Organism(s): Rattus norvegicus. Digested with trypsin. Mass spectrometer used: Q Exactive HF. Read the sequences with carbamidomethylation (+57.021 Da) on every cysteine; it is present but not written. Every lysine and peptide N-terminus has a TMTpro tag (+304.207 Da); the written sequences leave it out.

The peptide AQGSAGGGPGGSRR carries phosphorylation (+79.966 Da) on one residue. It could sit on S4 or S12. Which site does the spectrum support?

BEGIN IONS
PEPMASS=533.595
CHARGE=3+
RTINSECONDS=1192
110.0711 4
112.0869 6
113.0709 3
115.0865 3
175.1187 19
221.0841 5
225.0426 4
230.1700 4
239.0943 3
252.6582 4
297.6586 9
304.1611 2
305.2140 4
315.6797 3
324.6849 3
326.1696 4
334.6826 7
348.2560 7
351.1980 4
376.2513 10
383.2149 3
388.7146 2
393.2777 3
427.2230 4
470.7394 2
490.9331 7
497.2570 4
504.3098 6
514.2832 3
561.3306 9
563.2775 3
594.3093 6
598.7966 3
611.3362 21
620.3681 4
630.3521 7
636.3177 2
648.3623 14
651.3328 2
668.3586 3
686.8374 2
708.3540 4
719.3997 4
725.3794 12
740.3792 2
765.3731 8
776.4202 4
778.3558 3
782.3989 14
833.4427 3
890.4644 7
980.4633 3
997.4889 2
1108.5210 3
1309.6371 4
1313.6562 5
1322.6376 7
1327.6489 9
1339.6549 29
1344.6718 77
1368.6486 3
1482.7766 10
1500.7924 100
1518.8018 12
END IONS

Modified at S12: AQGSAGGGPGGS[Phospho]RR. Modification at S12 explains b4 at 648.3623, b6 at 776.4202 and b8 at 890.4644; modification at S4 does not.

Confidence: 99%
Assignments: 175.12 = y1 | 376.25 = b1 | 504.31 = b2 | 561.33 = b3 | 648.36 = b4 | 719.40 = b5 | 776.42 = b6 | 833.44 = b7 | 890.46 = b8 | 514.28 = y5-H3PO4 | 611.34 = y6-H3PO4 | 668.36 = y7-H3PO4 | 334.68 = y7-H3PO4²⁺ | 725.38 = y8-H3PO4 | 782.40 = y9-H3PO4 | 427.22 = y10-H3PO4²⁺ | 470.74 = y11-H3PO4²⁺ | 997.49 = y12-H3PO4 | 563.28 = y13-H3PO4²⁺ | 630.35 = b4-H2O | 348.26 = a1 | 620.37 = a4 | 112.09 = immonium R-NH3 | 305.21 = intact tag